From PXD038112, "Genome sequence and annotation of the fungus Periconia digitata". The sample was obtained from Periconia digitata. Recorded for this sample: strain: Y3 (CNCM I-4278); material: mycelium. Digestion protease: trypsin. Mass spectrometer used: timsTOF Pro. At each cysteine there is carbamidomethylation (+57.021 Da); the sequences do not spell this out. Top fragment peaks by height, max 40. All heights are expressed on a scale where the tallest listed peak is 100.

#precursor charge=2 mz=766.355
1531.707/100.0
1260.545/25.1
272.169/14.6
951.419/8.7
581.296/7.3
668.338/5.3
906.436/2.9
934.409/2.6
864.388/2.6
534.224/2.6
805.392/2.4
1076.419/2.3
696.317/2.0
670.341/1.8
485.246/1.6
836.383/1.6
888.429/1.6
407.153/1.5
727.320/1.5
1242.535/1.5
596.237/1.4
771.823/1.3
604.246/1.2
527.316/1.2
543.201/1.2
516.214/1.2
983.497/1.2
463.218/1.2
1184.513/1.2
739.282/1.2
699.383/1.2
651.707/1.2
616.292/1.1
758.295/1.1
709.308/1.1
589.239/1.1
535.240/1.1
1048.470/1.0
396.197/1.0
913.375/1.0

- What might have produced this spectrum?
  ALYDYTHSPPDPR
Est. probability: 99%

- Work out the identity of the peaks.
  m/z 272.169: y2
m/z 581.296: y5
m/z 668.338: y6
m/z 805.392: y7
m/z 906.436: y8
m/z 1184.513: y10
m/z 463.218: b4
m/z 727.320: b6
m/z 864.388: b7
m/z 951.419: b8
m/z 1048.470: b9
m/z 1260.545: b11
m/z 888.429: y8-H2O
m/z 709.308: b6-H2O
m/z 1242.535: b11-H2O
m/z 1531.707: p

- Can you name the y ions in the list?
  y2, y5, y6, y7, y8 and y10.

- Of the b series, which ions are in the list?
  b4, b6, b7, b8, b9 and b11.

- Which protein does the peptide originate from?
  Uncharacterized protein (PDIGIT_LOCUS10346, A0A9W4XX79), residues 38 to 50.